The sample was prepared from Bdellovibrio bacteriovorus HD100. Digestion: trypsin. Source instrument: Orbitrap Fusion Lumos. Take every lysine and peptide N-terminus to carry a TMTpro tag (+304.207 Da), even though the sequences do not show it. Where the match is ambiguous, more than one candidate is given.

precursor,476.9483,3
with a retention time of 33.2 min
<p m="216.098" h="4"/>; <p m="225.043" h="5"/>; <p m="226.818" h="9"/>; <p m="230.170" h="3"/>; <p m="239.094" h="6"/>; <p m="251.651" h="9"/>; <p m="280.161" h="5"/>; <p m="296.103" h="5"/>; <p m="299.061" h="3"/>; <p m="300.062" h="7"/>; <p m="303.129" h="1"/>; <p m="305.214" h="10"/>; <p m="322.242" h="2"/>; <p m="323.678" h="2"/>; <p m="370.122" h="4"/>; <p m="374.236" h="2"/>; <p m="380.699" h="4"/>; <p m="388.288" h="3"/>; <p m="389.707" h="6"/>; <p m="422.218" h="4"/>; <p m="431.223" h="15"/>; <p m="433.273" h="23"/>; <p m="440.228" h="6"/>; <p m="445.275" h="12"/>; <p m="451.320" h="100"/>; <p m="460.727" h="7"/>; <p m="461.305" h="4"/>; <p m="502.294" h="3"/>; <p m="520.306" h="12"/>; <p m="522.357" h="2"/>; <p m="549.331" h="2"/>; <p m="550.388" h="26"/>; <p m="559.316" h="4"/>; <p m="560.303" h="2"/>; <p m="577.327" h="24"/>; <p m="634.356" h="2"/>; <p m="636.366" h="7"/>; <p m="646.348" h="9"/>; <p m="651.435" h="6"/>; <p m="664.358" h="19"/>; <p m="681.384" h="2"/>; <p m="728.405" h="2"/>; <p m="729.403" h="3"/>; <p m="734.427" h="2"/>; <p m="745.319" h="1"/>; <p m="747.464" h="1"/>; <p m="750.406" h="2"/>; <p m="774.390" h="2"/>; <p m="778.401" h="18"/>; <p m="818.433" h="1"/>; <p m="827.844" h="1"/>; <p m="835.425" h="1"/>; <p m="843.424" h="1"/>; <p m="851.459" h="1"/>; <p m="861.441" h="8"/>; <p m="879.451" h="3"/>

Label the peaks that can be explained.
y1 = 451.320 | y2 = 550.388 | b3 = 577.327 | b1 = 433.273 | b4 = 664.358 | b5 = 778.401 | b2 = 520.306 | whole tag = 305.214 | b4-H2O = 646.348 | b6-H2O = 861.441 | a4 = 636.366 | y3 = 651.435 | internal-NT = 216.098 | b3-H2O = 559.316 | b6 = 879.451 | b2-H2O = 502.294 | b3-NH3 = 560.303 | a3 = 549.331 | y4-H2O 2+ = 374.236 | a5 = 750.406 | y4-H2O = 747.464 | a6 = 851.459 | internal-SNT = 303.129

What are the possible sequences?
QSGSNTVK 0.99

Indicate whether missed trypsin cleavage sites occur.
None present.